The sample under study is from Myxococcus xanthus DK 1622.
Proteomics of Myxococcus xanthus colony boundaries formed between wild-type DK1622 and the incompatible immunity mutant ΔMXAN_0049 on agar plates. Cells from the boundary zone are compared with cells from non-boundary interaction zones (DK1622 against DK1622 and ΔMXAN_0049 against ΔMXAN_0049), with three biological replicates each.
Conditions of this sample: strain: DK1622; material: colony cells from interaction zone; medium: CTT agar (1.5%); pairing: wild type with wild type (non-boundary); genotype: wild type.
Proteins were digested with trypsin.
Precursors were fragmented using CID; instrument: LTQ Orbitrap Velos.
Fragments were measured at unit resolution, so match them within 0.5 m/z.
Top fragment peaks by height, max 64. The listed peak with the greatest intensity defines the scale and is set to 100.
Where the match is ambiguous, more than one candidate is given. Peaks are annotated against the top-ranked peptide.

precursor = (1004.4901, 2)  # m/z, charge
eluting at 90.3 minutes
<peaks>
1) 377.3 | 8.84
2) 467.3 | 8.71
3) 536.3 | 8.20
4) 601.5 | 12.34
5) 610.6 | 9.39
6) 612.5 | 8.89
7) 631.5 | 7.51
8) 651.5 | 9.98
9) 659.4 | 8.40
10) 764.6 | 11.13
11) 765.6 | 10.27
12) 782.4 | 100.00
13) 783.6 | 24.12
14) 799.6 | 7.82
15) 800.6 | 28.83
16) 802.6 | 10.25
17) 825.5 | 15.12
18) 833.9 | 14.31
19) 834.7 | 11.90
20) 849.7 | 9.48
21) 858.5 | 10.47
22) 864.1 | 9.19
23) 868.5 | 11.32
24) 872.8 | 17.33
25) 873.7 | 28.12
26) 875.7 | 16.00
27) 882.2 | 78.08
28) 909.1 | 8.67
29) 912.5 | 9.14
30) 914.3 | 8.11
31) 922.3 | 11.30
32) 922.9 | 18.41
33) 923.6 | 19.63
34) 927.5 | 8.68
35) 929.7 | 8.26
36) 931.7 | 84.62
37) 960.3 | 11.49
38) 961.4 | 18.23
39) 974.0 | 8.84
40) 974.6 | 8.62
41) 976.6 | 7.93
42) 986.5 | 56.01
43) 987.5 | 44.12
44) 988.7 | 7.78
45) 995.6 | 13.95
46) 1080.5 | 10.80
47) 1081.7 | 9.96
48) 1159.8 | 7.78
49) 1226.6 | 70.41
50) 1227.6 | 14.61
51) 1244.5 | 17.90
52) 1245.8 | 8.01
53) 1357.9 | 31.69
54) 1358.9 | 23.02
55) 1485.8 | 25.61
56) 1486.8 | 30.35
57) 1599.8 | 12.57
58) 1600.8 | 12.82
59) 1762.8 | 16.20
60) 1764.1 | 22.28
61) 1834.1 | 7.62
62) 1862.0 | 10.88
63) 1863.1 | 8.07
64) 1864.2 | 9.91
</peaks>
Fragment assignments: 927.5 = y7+; 1226.6 = y10+ +PDS; 612.5 = b5+; 782.4 = b7+ +GL; 1244.5 = b11+; 1357.9 = b12+ +L; 1485.8 = b13+ +Q; 1599.8 = b14+ +N; 800.6 = b14++; 1762.8 = b15+ +Y; 1862.0 = b16+ +V; 976.6 = b9-H2O+; 1834.1 = a16+; 651.5 = y5+ or b6-H2O+; 764.6 = y6+ or b7-H2O+; 995.6 = prec-H2O++; 783.6 = b7+ isotope; 1227.6 = y10+ isotope; 1358.9 = b12+ isotope; 1600.8 = b14+ isotope; 1863.1 = b16+ isotope
Call: FVDLHGLPDSYLQNYVQ
Reliability: 99%
Mods: none
Formula: C93H134N22O28
Calculated monoisotopic mass: 2006.9738 Da
Backbone bonds with an ion: 9 of 16
Protein match: Peptidase, M16 (Pitrilysin) family (MXAN_1624, Q1DBU7)
Residues: 411-427
Protein's organism: Myxococcus xanthus